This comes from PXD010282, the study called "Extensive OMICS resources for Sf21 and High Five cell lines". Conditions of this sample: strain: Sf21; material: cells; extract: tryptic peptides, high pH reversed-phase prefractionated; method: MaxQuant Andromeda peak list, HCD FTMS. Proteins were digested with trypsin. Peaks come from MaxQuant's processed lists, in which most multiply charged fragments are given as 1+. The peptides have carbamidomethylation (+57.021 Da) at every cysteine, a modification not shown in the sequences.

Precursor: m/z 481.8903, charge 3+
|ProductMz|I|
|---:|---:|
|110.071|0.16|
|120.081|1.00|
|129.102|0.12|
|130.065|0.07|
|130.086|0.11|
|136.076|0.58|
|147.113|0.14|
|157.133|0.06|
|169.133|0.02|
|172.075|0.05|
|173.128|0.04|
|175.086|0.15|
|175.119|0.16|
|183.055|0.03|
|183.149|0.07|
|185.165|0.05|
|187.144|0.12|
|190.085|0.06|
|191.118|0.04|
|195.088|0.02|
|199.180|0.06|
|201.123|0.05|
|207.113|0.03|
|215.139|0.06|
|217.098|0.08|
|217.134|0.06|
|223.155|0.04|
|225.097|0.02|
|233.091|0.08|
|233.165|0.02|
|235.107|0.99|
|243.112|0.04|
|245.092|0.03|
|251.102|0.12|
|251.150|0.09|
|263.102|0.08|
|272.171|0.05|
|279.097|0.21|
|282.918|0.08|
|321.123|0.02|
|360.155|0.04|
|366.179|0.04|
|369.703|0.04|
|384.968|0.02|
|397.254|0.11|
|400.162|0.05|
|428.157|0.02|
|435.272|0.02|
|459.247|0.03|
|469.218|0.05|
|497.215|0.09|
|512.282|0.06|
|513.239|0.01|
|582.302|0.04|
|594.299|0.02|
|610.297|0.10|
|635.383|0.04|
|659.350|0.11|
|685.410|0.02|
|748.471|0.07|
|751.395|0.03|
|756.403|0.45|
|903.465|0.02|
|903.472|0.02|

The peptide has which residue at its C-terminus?
K, lysine.

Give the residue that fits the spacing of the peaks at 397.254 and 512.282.
Subtraction gives 115.028, which matches the residue mass of aspartate (D) (115.027).

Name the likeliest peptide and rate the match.
DFYDFPFDHLK
Confidence: almost certain

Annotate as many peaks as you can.
Imm-F (120.08); a2 (235.11); Imm-Y (136.08); y6 (756.40); int YD (279.10); Imm-H (110.07); y1 (147.11); y1-H2O (129.10); int YD-CO (251.10); y5 (659.35); y1-NH3 (130.09); y3 (397.25); int PFDHL (610.30); int HL (251.15); int PFDH (497.22); b2 (263.10); y4 (512.28); int FDH (400.16); int DFP (360.16); int DHL (366.18); int HL-CO (223.16); y6-H2O 2+ (369.70); b2-H2O (245.09); y7 (903.47)

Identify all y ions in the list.
y1, y3, y4, y5, y6 and y7.